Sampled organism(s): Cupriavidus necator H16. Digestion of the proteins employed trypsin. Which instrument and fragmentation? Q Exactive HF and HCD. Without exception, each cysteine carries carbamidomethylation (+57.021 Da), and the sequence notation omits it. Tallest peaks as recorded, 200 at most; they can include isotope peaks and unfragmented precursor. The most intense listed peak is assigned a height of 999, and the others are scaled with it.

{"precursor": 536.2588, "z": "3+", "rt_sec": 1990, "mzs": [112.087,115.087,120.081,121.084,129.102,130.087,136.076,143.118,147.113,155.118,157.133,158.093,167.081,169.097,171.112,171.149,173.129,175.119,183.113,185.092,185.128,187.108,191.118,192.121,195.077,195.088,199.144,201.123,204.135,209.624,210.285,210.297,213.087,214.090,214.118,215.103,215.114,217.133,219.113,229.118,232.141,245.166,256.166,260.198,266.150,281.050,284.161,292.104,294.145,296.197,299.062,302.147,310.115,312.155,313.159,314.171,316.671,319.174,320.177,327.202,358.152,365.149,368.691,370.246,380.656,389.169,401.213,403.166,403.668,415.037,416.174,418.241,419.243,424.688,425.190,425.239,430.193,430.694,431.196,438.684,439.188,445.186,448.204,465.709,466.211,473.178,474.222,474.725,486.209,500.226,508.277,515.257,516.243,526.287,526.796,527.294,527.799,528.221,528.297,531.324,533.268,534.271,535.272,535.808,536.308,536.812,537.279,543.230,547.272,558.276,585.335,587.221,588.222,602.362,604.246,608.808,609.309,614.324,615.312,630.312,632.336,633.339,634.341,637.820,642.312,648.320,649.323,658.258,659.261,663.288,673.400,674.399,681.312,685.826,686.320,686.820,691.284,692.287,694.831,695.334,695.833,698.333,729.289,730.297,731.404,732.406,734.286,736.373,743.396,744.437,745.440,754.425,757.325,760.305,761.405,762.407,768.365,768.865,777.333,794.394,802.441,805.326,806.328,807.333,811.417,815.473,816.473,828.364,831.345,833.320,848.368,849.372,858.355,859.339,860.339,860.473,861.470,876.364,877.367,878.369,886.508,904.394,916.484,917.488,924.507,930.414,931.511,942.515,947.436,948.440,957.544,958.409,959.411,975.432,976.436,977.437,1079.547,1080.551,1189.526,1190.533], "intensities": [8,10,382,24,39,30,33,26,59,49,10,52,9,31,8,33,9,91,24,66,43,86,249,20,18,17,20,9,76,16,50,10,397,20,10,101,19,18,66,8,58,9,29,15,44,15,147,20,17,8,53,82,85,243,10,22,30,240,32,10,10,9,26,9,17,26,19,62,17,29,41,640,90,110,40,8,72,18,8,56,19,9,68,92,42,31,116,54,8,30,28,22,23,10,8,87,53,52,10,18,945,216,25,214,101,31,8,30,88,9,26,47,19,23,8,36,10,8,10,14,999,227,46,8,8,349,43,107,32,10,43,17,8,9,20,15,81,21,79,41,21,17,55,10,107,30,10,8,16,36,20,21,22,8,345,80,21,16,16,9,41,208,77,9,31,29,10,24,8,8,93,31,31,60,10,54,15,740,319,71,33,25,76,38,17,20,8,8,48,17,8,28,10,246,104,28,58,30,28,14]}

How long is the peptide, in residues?
It has 15 residues.

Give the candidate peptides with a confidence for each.
  AFDGHYNAVVDVSGR (prob. 0.99)

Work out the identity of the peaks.
112.087 is immonium R-NH3 | 120.081 is immonium F | 121.084 is immonium F iso1 | 136.076 is immonium Y | 143.118 is int(AV-CO) | 158.093 is y1-NH3 | 169.097 is int(VS-H2O) | 171.112 is int(AV) | 171.149 is int(VV-CO) | 175.119 is y1 | 187.108 is int(VS) | 191.118 is a2 | 192.121 is a2 iso1 | 195.088 is int(GH) | 199.144 is int(VV) | 209.624 is y4++ | 215.103 is int(VD) | 215.114 is y2-NH3 | 219.113 is b2 | 232.141 is y2 | 302.147 is y3-NH3 | 310.115 is int(DGH) | 314.171 is int(VVD) | 316.671 is y6++ | 319.174 is y3 | 320.177 is y3 iso1 | 358.152 is int(GHY) | 401.213 is y4-NH3 | 403.166 is b7++ | 403.668 is b7++ iso1 | 418.241 is y4 | 419.243 is y4 iso1 | 438.684 is b8++ | 439.188 is b8++ iso1 | 473.178 is int(DGHY) | 486.209 is int(HYNA) | 500.226 is a5 | 515.257 is y5-H2O | 516.243 is y5-NH3 | 528.221 is b5 | 533.268 is y5 | 534.271 is y5 iso1 | 535.272 is y5 iso2 | 608.808 is y11++ | 609.309 is y11++ iso1 | 614.324 is y6-H2O | 615.312 is y6-NH3 | 632.336 is y6 | 633.339 is y6 iso1 | 634.341 is y6 iso2 | 663.288 is a6 | 685.826 is y13-H2O++ | 686.320 is y13-NH3++ | 686.820 is y13-NH3++ iso1 | 691.284 is b6 | 692.287 is b6 iso1 | 694.831 is y13++ | 695.334 is y13++ iso1 | 695.833 is y13++ iso2 | 731.404 is y7 | 732.406 is y7 iso1 | 768.365 is y14++ | 768.865 is y14++ iso1 | 777.333 is a7 | 802.441 is y8 | 805.326 is b7 | 806.328 is b7 iso1 | 807.333 is b7 iso2 | 848.368 is a8 | 849.372 is a8 iso1 | 858.355 is b8-H2O | 859.339 is b8-NH3 | 860.339 is b8-NH3 iso1 | 876.364 is b8 | 877.367 is b8 iso1 | 878.369 is b8 iso2 | 916.484 is y9 | 917.488 is y9 iso1 | 947.436 is a9 | 948.440 is a9 iso1 | 958.409 is b9-NH3 | 959.411 is b9-NH3 iso1 | 975.432 is b9 | 976.436 is b9 iso1 | 977.437 is b9 iso2 | 1079.547 is y10 | 1080.551 is y10 iso1 | 1189.526 is b11 | 1190.533 is b11 iso1
Likely also present: LAAAAAAIAATR (2+), giving 185.128 is b2 | 256.166 is b3 | 327.202 is b4 | 531.324 is y5 | 602.362 is y6 | 673.400 is y7 | 744.437 is y8 | 815.473 is y9 | 886.508 is y10 | 957.544 is y11